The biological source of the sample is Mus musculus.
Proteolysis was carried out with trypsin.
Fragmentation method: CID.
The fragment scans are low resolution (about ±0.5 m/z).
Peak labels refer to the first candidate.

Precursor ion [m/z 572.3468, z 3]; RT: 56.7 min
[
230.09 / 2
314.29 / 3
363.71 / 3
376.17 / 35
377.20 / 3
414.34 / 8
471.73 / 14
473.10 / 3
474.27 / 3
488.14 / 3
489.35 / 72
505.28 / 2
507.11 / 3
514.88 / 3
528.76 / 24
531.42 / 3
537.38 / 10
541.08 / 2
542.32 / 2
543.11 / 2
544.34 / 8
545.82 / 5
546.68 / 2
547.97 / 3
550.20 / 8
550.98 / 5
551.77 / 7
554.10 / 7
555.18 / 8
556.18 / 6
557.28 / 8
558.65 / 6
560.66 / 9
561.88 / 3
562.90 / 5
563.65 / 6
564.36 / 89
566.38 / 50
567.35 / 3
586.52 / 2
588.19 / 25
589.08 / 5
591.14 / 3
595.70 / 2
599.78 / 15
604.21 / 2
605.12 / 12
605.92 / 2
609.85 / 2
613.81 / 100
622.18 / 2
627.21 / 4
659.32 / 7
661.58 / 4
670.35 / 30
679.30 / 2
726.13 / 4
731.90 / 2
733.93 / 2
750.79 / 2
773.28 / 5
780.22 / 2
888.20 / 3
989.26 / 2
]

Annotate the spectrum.
y1 376.17, y1 isotope 377.20, b5++ 414.34, b6++ 471.73, y2 489.35, b7++ 528.76, b8++ 564.36, prec-H2O+++ 566.38, y3 588.19, y3 isotope 589.08, b9++ or y9++ 613.81, b3 627.21, y4 659.32, b10++ 670.35, y5 773.28

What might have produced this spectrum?
[TMT6plex]-IFHVTDNAVIK[TMT6plex] (99%)

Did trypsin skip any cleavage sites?
No missed sites.

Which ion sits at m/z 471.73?
At m/z 471.73 the ion is b6++, which denotes the first 6 residues (IFHVTD), charge 2+.